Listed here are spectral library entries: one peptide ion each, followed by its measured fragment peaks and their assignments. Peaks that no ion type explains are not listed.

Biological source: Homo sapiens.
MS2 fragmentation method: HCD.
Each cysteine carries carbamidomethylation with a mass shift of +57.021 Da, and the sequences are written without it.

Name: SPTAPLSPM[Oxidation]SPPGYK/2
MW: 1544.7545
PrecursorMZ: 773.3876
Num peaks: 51
147.113 2 y1
155.082 2 internal PG
157.098 11 a2
173.093 3 internal TA
181.098 5 internal PT-H2O
183.150 5 internal PL-CO
185.093 13 b2
199.108 3 internal PT
211.145 5 internal PL
252.135 6 internal PPG
268.131 27 b3-H2O
270.146 4 internal PTA
286.141 18 b3
298.178 8 internal PLS
310.179 2 y2
329.183 9 a4
339.168 42 b4-H2O
357.179 28 b4
367.199 2 y3
369.214 2 internal APLS
436.221 2 b5-H2O
446.718 4 y8++
454.232 2 b5
464.252 6 y4
490.234 4 y9++
549.306 2 b6-H2O
561.306 29 y5
567.318 5 b6
586.295 4 y11-H2O++
595.304 26 y11++
598.821 2 y12-CH4SO++
630.823 7 y12++
636.337 3 b7-H2O
648.339 8 y6
654.350 5 b7
672.340 4 y13-H2O++
729.876 4 y14++
741.387 4 prec-CH4SO++
828.429 13 y8-CH4SO
892.428 34 y8
915.460 9 y9-CH4SO
979.461 22 y9
985.469 2 b10
1028.551 3 y10-CH4SO
1092.547 7 y10
1125.599 30 y11-CH4SO
1171.590 3 y11-H2O
1189.599 100 y11
1260.640 9 y12
1297.683 2 y13-CH4SO
1361.694 6 y13
Chance of being right: 0.99

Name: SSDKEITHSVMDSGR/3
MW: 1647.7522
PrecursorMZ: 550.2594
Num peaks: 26
110.072 95 imm(H)
147.077 11 a2
157.061 7 b2-H2O
175.072 13 b2
175.120 10 y1
215.138 9 internal IT
239.114 8 internal TH
244.130 13 internal DK
302.147 8 y3-NH3
319.173 99 y3
434.201 18 y4
444.705 18 y8++
449.720 18 b8++
484.228 16 b9-H2O++
493.232 36 b9++
495.224 13 y9++
544.254 41 prec-H2O+++
544.593 69 prec-H2O+++ M+1
565.241 94 y5
616.288 14 y11++
656.807 9 b12-H2O++
660.313 10 b6
664.307 66 y6
737.853 18 y13++
743.367 9 b7-H2O
751.340 100 y7
Chance of being right: 0.99

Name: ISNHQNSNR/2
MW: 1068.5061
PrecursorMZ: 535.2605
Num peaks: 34
110.072 59 imm(H)
112.087 8 imm(R-NH3)
173.128 16 a2
175.119 25 y1
183.113 3 b2-H2O
201.123 13 b2
202.083 4 internal SN
224.115 3 internal NH-CO
252.109 12 internal NH
289.162 7 y2
321.130 3 internal SNH-H2O
339.141 7 internal SNH
376.193 13 y3
378.180 84 y6++
424.230 22 a4
426.689 24 y7-NH3++
435.202 51 y7++
452.226 11 b4
467.202 4 internal SNHQ
469.713 17 y8-H2O++
470.205 61 y8-NH3++
473.210 8 y4-NH3
478.718 99 y8++
490.236 49 y4
526.748 86 prec-NH3++
580.285 10 b5
600.286 6 y5-H2O
601.268 16 y5-NH3
618.295 100 y5
755.355 51 y6
852.369 4 y7-NH3
869.399 29 y7
939.408 10 y8-NH3
956.428 28 y8
Chance of being right: 0.99

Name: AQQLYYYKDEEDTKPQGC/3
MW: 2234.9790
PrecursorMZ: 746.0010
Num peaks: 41
101.071 30 imm(Q)
133.043 6 imm(C(cam))
136.076 58 imm(Y)
172.108 7 a2
179.049 18 y1
183.077 58 b2-NH3
200.103 95 b2
214.155 16 internal QL-CO
226.119 32 internal PQ
236.070 13 y2
242.150 15 internal QL
249.160 10 internal LY-CO
257.125 7 internal QQ
277.155 12 internal LY
283.141 10 internal PQG
292.165 13 internal YK
299.140 19 internal YY-CO
311.136 14 b3-NH3
327.135 12 internal YY
328.162 50 b3
405.214 10 internal QLY
440.220 7 internal LYY
441.249 13 b4
444.155 12 y4-NH3
461.182 100 y4
589.277 15 y5
653.782 20 y11++
690.323 34 y6
735.315 20 y12++
805.349 14 y7
816.849 20 y13++
898.378 26 y14++
898.877 32 y14++ M+1
934.396 11 y8
954.920 18 y15++
1009.951 7 y16-H2O++
1010.441 21 y16-NH3++
1018.952 11 y16++
1063.434 8 y9
1178.465 14 y10
1306.561 8 y11
Chance of being right: 0.99

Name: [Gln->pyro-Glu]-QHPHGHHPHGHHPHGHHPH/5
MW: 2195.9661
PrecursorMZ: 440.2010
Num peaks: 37
110.072 100 imm(H)
138.066 1 y1-H2O
156.077 15 y1
167.093 2 internal HG-CO
195.088 4 internal HG
195.598 4 y3++
221.103 23 a2
235.119 32 y2-H2O
249.098 21 b2
253.130 19 y2
275.125 3 internal HH
292.140 1 internal PHG
332.145 5 internal HGH
361.167 5 y6++
407.678 4 b7++
409.694 8 y7++
429.200 5 internal HPHG
455.216 2 a4
461.881 6 y12+++
462.216 7 y12+++ M+1
469.208 3 internal HGHH
483.210 2 b4
540.231 2 b5
566.258 17 internal PHGHH
572.263 2 y15+++
575.265 3 y10++
584.268 4 y5
603.270 3 b16+++
621.774 6 b11++
643.789 2 y11++
649.294 4 a6
677.290 9 b6
690.304 3 b12++
692.321 2 y12++
721.328 2 y6
814.351 3 b7
818.379 2 y7
Chance of being right: 0.99